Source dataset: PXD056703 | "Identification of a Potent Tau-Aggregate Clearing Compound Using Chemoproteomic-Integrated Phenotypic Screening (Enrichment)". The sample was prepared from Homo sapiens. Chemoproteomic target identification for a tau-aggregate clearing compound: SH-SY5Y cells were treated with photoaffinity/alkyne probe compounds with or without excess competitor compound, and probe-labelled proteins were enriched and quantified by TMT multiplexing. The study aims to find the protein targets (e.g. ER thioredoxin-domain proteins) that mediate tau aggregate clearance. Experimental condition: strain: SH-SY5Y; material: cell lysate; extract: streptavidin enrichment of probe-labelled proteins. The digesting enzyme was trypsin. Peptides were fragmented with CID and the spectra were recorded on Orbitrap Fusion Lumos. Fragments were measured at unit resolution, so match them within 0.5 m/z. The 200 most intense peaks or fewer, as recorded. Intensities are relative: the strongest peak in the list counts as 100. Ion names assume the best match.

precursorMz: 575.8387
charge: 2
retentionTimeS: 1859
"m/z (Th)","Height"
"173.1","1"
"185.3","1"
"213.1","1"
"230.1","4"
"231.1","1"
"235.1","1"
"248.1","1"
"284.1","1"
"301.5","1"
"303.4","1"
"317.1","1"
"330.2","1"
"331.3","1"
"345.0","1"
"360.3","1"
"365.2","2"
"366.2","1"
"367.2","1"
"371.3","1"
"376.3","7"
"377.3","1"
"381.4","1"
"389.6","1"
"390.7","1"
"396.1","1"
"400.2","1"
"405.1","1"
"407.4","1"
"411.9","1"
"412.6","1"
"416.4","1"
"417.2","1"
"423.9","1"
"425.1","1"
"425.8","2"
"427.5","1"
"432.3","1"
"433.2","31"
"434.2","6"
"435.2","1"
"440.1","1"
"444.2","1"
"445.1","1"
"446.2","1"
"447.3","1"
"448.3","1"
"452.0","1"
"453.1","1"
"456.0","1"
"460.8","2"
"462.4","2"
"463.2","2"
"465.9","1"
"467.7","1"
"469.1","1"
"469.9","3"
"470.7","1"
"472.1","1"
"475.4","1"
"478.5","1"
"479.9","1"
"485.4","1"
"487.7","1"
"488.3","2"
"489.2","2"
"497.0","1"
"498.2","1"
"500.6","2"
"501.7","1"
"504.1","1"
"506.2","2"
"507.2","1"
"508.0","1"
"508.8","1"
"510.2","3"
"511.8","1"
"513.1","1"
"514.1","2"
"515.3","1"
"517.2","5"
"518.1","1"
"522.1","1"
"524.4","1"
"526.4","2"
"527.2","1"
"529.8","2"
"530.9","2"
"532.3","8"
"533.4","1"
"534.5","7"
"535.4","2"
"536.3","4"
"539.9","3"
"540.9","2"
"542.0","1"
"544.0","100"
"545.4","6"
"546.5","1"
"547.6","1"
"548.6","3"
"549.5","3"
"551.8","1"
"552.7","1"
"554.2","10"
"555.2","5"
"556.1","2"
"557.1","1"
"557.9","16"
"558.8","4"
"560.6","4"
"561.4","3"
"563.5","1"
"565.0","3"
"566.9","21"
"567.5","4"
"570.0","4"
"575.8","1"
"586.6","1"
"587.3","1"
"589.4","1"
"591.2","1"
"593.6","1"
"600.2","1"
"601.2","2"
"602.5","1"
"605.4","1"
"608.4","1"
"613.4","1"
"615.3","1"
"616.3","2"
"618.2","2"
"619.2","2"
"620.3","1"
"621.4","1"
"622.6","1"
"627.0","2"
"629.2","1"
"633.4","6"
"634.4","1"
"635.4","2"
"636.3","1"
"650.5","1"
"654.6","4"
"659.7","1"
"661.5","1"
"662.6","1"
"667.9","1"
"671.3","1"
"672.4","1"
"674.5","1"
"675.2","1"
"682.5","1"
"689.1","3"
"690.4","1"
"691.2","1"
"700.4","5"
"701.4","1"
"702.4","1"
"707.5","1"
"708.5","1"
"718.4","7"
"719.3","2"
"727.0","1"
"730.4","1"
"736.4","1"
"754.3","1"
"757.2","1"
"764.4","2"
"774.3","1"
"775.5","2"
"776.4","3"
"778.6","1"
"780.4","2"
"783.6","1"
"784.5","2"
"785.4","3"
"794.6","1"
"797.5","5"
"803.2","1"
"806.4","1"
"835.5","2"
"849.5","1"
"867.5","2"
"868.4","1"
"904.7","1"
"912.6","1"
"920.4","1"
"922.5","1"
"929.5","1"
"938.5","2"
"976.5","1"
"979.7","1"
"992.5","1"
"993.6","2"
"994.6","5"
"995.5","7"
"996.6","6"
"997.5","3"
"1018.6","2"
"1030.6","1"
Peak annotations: [(376.3, "y1"), (433.2, "y2"), (532.3, "y3"), (633.4, "y4"), (867.5, "y6"), (718.4, "b7"), (775.5, "b8"), (700.4, "b7-H2O"), (566.9, "precursor-H2O++"), (377.3, "y1 isotope"), (533.4, "y3 isotope"), (634.4, "y4 isotope"), (701.4, "b7-H2O isotope"), (719.3, "b7 isotope"), (868.4, "y6 isotope")]
ID: VIASM(+15.99)TVGK(+229.16), 0.99
Mods: oxidation on M5 and a TMT 6/10/11-plex tag on K9
Explained intensity: 19%
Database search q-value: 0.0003
From protein: AP-1 complex subunit beta-1 (AP1B1, Q10567)